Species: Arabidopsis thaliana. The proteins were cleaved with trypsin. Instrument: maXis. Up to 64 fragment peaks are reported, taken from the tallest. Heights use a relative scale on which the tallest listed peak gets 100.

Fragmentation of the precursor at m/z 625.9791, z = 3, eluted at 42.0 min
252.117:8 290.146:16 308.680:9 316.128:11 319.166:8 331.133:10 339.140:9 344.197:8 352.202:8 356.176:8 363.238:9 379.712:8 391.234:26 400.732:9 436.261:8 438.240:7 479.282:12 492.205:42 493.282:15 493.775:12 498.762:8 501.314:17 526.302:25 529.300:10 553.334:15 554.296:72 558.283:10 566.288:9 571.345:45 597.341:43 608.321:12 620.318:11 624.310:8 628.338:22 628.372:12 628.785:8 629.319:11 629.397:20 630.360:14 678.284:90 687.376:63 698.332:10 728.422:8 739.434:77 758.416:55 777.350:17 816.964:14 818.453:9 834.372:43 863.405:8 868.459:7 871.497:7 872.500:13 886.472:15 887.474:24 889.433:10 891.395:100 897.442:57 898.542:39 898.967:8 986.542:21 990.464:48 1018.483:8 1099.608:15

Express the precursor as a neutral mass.
1874.915 Da = 3 × (m/z − 1.00728).

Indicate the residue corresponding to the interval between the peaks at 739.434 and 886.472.
The distance between the peaks is 147.038, which fits the residue mass of methionine (M) with oxidation, 147.035.

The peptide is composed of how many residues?
Its length is 17 residues.

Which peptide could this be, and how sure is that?
KLESLPAM[Oxidation]VGGVWSDDR (99%)

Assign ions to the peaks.
y8 891.40
y5 678.28
b7 739.43
y9 990.46
b5 571.35
y7 834.37
y4 492.21
y6 777.35
y2 290.15
b5-H2O 553.33
b8 886.47
y5-NH3 2+ 331.13
b8-H2O 868.46

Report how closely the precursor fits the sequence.
The error is -2.2 ppm relative to the theoretical m/z of 625.9805.

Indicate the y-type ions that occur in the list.
y2, y4, y5, y6, y7, y8 and y9.

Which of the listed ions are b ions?
b5, b7 and b8.

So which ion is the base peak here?
What appears at m/z 891.395 is y8, namely the last 8 residues (GGVWSDDR), charge 1+.